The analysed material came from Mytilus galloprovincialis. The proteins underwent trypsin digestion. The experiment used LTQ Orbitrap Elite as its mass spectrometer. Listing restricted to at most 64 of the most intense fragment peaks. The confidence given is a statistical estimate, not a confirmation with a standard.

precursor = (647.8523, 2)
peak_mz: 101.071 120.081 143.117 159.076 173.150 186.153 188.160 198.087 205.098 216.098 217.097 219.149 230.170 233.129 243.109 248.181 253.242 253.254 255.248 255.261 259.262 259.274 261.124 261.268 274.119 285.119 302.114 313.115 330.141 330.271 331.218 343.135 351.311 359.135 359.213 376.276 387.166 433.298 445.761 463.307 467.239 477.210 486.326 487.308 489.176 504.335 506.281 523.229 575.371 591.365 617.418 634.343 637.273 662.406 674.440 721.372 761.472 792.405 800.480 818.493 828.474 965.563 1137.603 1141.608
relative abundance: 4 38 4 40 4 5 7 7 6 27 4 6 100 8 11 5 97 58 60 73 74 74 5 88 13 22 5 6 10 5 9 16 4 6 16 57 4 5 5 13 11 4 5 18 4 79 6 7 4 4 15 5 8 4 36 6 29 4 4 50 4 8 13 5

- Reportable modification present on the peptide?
  Yes. Present: a TMT 6/10/11-plex tag on K11.

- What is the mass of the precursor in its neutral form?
  The calculation (m/z − 1.00728) × 2 returns 1293.690 Da.

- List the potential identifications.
  #1 SAGNFGSGIQK[TMT6plex] - 99%

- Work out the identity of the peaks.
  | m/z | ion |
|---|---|
| 101.071 | imm Q |
| 120.081 | imm F |
| 159.076 | b2+ |
| 198.087 | b3-H2O+ |
| 216.098 | b3+ |
| 230.170 | whole tag |
| 243.109 | internal AGN |
| 313.115 | b4-NH3+ |
| 330.141 | b4+ |
| 376.276 | y1+ |
| 477.210 | b5+ |
| 486.326 | y2-H2O+ |
| 487.308 | y2-NH3+ |
| 504.335 | y2+ |
| 617.418 | y3+ |
| 674.440 | y4+ |
| 761.472 | y5+ |
| 800.480 | y6-H2O+ |
| 818.493 | y6+ |
| 965.563 | y7+ |

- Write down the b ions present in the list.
  b2, b3, b4 and b5.

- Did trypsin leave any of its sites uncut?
  There are none.